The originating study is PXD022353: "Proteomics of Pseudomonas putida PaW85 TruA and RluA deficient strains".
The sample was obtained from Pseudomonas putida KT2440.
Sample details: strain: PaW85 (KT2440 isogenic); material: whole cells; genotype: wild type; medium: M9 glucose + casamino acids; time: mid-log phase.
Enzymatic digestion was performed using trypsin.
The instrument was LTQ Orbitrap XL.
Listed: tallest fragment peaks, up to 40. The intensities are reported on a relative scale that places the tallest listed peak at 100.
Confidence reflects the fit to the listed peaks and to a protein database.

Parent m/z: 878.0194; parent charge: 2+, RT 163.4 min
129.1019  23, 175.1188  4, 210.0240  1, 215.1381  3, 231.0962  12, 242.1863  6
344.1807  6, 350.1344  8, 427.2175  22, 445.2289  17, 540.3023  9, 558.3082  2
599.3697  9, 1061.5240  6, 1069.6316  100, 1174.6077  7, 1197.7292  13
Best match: TELTLKPGTLTLAQLR (90%)
Modified residues: none | Monoisotopic mass: 1754.0302 Da | Matched intensity: 82% | Backbone bonds with an ion: 6 of 15 | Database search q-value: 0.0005 | Source protein: Histidine ammonia-lyase (hutH, Q88CZ7) | Residues: 2-17 | Species: Pseudomonas putida
Ion assignments:
  175.1188 y1
  215.1381 internal LT
  231.0962 b2
  242.1863 internal LK
  344.1807 b3
  427.2175 b4-H2O
  445.2289 b4
  540.3023 b5-H2O
  558.3082 b5
  599.3697 y11++
  1069.6316 y10
  1197.7292 y11